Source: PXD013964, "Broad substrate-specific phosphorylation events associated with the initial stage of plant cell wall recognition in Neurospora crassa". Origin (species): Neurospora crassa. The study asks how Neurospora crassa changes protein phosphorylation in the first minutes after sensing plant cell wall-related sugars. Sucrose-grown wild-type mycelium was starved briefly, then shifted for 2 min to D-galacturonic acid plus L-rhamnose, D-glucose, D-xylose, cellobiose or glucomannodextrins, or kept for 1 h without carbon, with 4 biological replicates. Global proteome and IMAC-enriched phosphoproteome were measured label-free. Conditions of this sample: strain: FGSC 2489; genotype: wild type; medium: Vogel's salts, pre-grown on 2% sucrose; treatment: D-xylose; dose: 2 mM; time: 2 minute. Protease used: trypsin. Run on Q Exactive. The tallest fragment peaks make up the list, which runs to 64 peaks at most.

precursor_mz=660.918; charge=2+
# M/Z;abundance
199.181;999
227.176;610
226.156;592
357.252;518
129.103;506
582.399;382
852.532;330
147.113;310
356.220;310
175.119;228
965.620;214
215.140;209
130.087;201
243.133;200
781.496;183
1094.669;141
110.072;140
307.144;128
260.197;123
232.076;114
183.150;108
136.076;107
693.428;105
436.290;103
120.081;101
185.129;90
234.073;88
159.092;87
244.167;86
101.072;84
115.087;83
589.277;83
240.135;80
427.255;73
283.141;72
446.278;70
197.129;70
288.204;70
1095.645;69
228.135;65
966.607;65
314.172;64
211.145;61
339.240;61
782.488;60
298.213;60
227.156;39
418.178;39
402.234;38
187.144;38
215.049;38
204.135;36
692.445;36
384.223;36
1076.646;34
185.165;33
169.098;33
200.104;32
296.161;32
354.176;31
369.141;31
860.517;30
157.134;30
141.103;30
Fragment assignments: {"y1 +K": 147.113, "y2 +I": 260.197, "y3 +P": 357.252, "y5 +PK": 582.399, "y7 +AQ": 781.496, "y8 +A": 852.532, "y9 +L": 965.620, "y10 +E": 1094.669, "b2 +LL": 227.176, "b3 +E": 356.220, "y1-H2O": 129.103, "y1-NH3": 130.087, "y3-H2O": 339.240, "y6-NH3": 693.428, "y10-H2O": 1076.646, "a2": 199.181, "internal-LA-CO": 157.134, "internal-PI-CO": 183.150, "internal-LA": 185.129, "internal-AQ": 200.104, "internal-PI": 211.145, "internal-LE-CO": 215.140, "internal-PK": 226.156, "internal-LE": 243.133, "internal-ELA-H2O": 296.161, "internal-ELA": 314.172, "internal-LAAQ": 384.223, "internal-LELA": 427.255, "internal-PKPI": 436.290, "immonium Q": 101.072}
First choice: LLELAAQPKPIK (confidence 0.99)
PTMs: none | Molecular formula: C62H109N15O16 | Calculated monoisotopic mass: 1319.8177 Da | Bond coverage: 8 of 11 | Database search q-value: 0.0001 | Taxon: Neurospora crassa | Measured neutral mass: 1319.821 Da